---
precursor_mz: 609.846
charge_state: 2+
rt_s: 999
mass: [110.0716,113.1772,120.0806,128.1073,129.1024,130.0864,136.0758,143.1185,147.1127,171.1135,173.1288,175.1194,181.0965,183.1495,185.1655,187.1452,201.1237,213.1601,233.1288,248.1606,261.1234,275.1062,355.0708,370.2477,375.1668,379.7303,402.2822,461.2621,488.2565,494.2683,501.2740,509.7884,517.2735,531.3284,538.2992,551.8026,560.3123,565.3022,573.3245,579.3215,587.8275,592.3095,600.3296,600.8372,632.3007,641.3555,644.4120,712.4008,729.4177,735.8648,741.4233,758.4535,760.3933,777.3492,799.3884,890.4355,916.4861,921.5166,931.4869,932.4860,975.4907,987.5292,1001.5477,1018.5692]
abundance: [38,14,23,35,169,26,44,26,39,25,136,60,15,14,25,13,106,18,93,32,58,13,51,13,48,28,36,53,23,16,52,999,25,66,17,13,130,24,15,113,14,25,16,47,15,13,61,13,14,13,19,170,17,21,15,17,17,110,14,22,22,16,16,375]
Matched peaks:
  175.1194 y1 +R
  402.2822 y3 +KV
  531.3284 y4 +E
  644.4120 y5 +I
  758.4535 y6 +N
  379.7303 y6(2+)
  921.5166 y7 +Y
  461.2621 y7(2+)
  1018.5692 y8 +P
  509.7884 y8(2+)
  560.3123 y9(2+) +T
  201.1237 b2 +VT
  741.4233 y6-17
  1001.5477 y8-17
  501.2740 y8-17(2+)
  551.8026 y9-17(2+)
  173.1288 a2
  600.8372 precursor-18(2+)
  233.1288 int PY-28
  261.1234 int PY
  375.1668 int PYN
  136.0758 imm(Y)
Peptide: VTPYNIEKVR [99%]
Modifications: none
Theoretical neutral mass: 1217.6768 Da
Share of listed intensity explained: 71%
Backbone bonds with an ion: 8 of 9
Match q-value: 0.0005
Organism: Methanococcus maripaludis
Residues the ladder does not order: K8-V9

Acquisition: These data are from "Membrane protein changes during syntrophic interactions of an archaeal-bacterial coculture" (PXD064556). The study's record names Nitratidesulfovibrio vulgaris str. Hildenborough and Methanococcus maripaludis S2. The sample: treatment: monoculture; material: whole cells; medium: CCMA medium, anaerobic, 37 °C; time: stationary phase. The peptides come from proteins digested with trypsin. Spectra from Orbitrap Exploris 480, fragmentation method HCD.